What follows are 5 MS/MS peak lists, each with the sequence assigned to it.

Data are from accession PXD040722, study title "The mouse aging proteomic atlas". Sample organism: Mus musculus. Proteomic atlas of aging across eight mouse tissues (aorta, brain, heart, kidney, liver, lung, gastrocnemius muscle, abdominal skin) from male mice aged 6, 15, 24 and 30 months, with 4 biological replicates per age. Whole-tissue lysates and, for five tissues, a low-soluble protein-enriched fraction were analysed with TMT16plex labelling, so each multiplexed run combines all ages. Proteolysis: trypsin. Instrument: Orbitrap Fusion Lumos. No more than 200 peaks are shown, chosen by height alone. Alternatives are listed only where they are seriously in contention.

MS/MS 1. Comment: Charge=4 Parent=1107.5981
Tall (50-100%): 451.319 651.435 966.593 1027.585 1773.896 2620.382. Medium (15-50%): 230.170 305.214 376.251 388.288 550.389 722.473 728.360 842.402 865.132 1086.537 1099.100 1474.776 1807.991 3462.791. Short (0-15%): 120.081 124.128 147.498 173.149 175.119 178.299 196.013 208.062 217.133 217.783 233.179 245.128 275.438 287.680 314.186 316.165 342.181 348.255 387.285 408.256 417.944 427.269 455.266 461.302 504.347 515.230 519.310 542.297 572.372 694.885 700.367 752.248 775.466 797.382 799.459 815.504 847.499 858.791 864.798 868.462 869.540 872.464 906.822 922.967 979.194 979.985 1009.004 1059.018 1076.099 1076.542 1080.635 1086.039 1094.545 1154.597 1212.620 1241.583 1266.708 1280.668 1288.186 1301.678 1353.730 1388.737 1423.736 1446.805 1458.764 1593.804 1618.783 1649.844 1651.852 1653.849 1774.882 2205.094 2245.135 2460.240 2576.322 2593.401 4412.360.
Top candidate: (tmtpro)-APVSRPDATSTSPSDANGTAK(tmtpro)PPFLSGENPFATVK(tmtpro)
Match confidence: 0.99
Theoretical neutral mass: 4426.3590 Da
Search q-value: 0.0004
Species: Mus musculus
Fragment annotation: {"451.319": "y1", "550.389": "y2", "651.435": "y3", "722.473": "y4", "869.540": "y5", "966.593": "y6", "1080.635": "y7", "1266.708": "y9", "1353.730": "y10", "1807.991": "y14", "376.251": "b1", "572.372": "b3", "815.504": "b5", "408.256": "b5^2+", "1027.585": "b7", "1474.776": "b12", "1773.896": "b15", "922.967": "b16^2+", "979.985": "b17^2+", "1059.018": "b19^2+", "1094.545": "b20^2+", "2620.382": "b21", "1154.597": "b29^3+", "1086.039": "b20-NH3^2+", "1301.678": "b21-H2O^2+", "348.255": "a1", "217.133": "int PF-CO", "245.128": "int PF", "316.165": "int PFA", "342.181": "int PPF", "455.266": "int PPFL", "504.347": "int AK(tmtpro)", "542.297": "int PPFLS", "120.081": "immonium F", "305.214": "cleaved tag"}

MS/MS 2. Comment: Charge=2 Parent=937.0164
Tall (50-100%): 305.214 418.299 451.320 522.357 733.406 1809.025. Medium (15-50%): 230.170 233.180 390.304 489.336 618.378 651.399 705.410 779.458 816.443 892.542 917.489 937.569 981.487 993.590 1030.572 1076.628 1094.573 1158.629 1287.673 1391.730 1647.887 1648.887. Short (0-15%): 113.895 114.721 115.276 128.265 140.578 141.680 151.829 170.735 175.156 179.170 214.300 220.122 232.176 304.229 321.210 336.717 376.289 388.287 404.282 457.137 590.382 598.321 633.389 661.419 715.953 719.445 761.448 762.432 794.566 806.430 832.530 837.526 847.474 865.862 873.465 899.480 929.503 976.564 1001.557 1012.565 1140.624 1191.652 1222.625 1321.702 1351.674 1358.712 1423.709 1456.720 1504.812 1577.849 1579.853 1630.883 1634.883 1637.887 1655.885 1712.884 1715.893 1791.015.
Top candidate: (tmtpro)-IAEDM(ox)TIQEAK(tmtpro)
Match confidence: 0.99
Theoretical neutral mass: 1872.0160 Da
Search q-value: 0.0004
Species: Mus musculus
Fragment annotation: {"451.320": "y1", "522.357": "y2", "651.399": "y3", "779.458": "y4", "892.542": "y5", "993.590": "y6", "1140.624": "y7", "418.299": "b1", "489.336": "b2", "618.378": "b3", "733.406": "b4", "981.487": "b6", "1094.573": "b7", "1222.625": "b8", "1351.674": "b9", "633.389": "y3-H2O", "761.448": "y4-H2O", "762.432": "y4-NH3", "976.564": "y6-NH3", "1076.628": "y7-CH4SO", "1191.652": "y8-CH4SO", "1391.730": "y10-CH4SO", "816.443": "b5-CH4SO", "917.489": "b6-CH4SO", "1030.572": "b7-CH4SO", "1158.629": "b8-CH4SO", "1287.673": "b9-CH4SO", "1358.712": "b10-CH4SO", "390.304": "a1", "590.382": "a3", "705.410": "a4", "305.214": "cleaved tag"}

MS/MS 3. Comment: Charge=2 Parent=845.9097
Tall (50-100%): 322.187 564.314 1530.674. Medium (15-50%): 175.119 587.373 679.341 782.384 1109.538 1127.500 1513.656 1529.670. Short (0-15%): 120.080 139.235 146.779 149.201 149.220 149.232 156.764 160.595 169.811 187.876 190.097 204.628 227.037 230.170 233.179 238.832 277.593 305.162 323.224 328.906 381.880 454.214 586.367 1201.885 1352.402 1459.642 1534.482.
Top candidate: [+304.2071]-C[+45.9877]QSLTEDLEFR
Match confidence: 0.90
Species: Mus musculus
Fragment annotation: {"175.119": "y1", "322.187": "y2", "564.314": "y4", "679.341": "y5", "1109.538": "y9", "454.214": "b1", "782.384": "b4", "1127.500": "b7", "305.162": "y2-NH3", "120.080": "immonium F"}

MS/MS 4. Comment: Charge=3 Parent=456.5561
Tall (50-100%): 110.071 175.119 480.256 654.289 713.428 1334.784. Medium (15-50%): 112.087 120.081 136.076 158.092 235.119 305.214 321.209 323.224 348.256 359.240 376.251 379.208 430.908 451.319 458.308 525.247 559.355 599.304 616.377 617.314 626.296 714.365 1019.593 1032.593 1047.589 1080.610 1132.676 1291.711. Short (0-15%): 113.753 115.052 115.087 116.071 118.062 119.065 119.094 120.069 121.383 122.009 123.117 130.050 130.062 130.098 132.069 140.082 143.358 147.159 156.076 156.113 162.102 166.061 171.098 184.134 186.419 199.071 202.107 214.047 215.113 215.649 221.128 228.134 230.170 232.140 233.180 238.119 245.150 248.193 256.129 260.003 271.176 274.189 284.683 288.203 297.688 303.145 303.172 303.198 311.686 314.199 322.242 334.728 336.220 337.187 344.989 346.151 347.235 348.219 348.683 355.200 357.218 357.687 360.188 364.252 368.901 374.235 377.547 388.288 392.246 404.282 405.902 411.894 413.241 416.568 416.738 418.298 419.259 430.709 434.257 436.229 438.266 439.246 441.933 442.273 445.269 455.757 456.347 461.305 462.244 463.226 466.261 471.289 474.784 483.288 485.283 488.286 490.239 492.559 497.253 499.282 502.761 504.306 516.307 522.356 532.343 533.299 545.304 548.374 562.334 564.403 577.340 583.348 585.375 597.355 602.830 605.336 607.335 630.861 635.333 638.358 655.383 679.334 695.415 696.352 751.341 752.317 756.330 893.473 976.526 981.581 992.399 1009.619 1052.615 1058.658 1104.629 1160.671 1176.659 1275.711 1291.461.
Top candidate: [+304.2071]-AC[+45.9877]EPHTFGR
Match confidence: 0.90
Species: Mus musculus
Fragment annotation: {"175.119": "y1", "232.140": "y2", "379.208": "y3", "480.256": "y4", "617.314": "y5", "714.365": "y6", "357.687": "y6^2+", "992.399": "y8", "376.251": "b1", "525.247": "b2", "654.289": "b3", "751.341": "b4", "158.092": "y1-NH3", "215.113": "y2-NH3", "462.244": "y4-H2O", "463.226": "y4-NH3", "599.304": "y5-H2O", "696.352": "y6-H2O", "348.683": "y6-H2O^2+", "348.256": "a1", "497.253": "a2", "626.296": "a3", "110.071": "immonium H", "112.087": "immonium R-NH3", "120.081": "immonium F", "305.214": "cleaved tag"}

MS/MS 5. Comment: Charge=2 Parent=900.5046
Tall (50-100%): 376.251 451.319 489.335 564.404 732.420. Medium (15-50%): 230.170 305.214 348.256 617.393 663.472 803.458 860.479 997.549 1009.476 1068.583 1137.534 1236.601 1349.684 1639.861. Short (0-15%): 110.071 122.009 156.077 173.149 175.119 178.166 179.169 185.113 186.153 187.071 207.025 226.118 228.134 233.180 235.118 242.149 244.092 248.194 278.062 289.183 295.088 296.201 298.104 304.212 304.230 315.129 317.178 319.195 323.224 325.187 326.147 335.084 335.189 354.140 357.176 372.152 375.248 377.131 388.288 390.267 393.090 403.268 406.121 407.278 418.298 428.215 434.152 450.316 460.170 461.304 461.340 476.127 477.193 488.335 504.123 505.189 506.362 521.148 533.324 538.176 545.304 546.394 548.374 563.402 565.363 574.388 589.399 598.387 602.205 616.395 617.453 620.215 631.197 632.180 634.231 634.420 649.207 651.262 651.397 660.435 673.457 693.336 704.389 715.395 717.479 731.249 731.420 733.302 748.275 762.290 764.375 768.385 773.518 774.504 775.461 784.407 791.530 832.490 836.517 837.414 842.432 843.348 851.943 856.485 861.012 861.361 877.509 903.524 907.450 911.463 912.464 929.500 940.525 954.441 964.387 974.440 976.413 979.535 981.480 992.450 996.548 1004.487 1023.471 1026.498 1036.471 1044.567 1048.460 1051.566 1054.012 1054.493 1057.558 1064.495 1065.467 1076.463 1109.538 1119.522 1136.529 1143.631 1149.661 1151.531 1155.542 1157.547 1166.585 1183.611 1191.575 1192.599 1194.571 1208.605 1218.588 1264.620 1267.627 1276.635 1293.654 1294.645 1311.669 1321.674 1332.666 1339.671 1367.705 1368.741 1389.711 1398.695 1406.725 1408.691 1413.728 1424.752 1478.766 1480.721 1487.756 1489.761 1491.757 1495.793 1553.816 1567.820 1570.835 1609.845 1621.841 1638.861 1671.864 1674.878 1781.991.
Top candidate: [+304.2071]-AIQDAGC[+45.9877]QVLK[+304.2071]
Match confidence: 0.90
Species: Mus musculus
Fragment annotation: {"451.319": "y1", "564.404": "y2", "663.472": "y3", "791.530": "y4", "940.525": "y5", "997.549": "y6", "1068.583": "y7", "1183.611": "y8", "1311.669": "y9", "1424.752": "y10", "376.251": "b1", "489.335": "b2", "617.393": "b3", "732.420": "b4", "803.458": "b5", "860.479": "b6", "1009.476": "b7", "1137.534": "b8", "1236.601": "b9", "1349.684": "b10", "546.394": "y2-H2O", "773.518": "y4-H2O", "774.504": "y4-NH3", "1051.566": "y7-NH3", "1166.585": "y8-NH3", "1293.654": "y9-H2O", "1294.645": "y9-NH3", "715.395": "b4-NH3", "992.450": "b7-NH3", "1119.522": "b8-H2O", "1218.588": "b9-H2O", "1332.666": "b10-NH3", "348.256": "a1", "461.340": "a2", "589.399": "a3", "775.461": "a5", "981.480": "a7", "1109.538": "a8", "1208.605": "a9", "187.071": "int DA", "207.025": "int GC[+45.9877]", "228.134": "int QV", "242.149": "int IQ", "244.092": "int QD", "278.062": "int C[+45.9877]Q", "315.129": "int QDA", "335.084": "int GC[+45.9877]Q", "357.176": "int IQD", "372.152": "int QDAG", "377.131": "int C[+45.9877]QV", "393.090": "int DAGC[+45.9877]", "406.121": "int AGC[+45.9877]Q", "428.215": "int IQDA", "434.152": "int GC[+45.9877]QV", "305.214": "cleaved tag"}